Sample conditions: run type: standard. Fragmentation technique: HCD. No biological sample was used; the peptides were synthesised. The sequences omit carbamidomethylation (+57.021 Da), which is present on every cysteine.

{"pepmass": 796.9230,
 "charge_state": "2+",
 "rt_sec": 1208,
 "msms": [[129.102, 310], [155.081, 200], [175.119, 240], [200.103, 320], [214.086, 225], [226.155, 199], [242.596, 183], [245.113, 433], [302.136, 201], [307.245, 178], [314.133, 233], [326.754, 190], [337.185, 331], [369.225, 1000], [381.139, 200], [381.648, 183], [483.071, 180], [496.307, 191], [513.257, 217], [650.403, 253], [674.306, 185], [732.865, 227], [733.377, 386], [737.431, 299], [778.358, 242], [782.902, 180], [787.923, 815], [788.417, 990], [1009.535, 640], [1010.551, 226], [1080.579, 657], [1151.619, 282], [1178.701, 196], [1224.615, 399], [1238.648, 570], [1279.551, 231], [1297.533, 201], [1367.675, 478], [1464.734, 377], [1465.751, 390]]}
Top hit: KPESAAGSQSPALPPR [99%]
Modifications: none
Molecular formula: C68H113N21O23
Calculated monoisotopic mass: 1591.8318 Da
Measured neutral mass: 1591.831 Da
Fragment matches: y1 175.12; int AAG 200.10; b2 226.16; int PES 314.13; b3-H2O 337.19; y3 369.23; b5 513.26; y6 650.40; y15(2+) 732.87; y7 737.43; precursor-H2O(2+) 787.92; precursor-NH3(2+) 788.42; y10 1009.54; y11 1080.58; y12 1151.62; b13 1224.62; y13 1238.65; y14 1367.68; y15 1464.73